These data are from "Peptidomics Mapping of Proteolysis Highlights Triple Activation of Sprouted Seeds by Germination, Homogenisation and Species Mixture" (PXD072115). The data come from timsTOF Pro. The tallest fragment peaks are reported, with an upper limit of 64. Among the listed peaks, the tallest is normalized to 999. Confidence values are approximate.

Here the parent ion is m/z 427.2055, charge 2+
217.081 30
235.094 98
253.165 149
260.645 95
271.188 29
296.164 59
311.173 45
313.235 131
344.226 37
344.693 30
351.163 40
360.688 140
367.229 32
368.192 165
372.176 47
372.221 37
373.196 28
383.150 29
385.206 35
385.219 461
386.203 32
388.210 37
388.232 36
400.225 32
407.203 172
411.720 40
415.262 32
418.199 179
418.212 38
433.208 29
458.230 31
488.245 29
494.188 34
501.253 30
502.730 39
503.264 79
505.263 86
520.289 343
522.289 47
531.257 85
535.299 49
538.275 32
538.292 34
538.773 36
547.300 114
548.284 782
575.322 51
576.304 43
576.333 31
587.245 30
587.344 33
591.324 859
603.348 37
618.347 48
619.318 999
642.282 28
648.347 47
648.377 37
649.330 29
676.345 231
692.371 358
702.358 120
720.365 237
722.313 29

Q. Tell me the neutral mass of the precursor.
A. Mass (neutral) 852.396 Da, computed as (m/z − 1.00728) × 2.

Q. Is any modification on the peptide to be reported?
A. No, there is none to report.

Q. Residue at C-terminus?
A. Aspartate (D)

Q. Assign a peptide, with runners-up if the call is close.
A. IRDYATD
Reliability: highly likely

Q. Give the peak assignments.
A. 217.081 = y2-H2O | 235.094 = y2 | 253.165 = b2-NH3 | 360.688 = b6++ | 368.192 = b3-NH3 | 385.219 = b3 | 418.199 = prec-H2O++ | 520.289 = a4 | 531.257 = b4-NH3 | 548.284 = b4 | 591.324 = a5 | 619.318 = b5 | 692.371 = a6 | 702.358 = b6-H2O | 720.365 = b6 | 722.313 = y6-H2O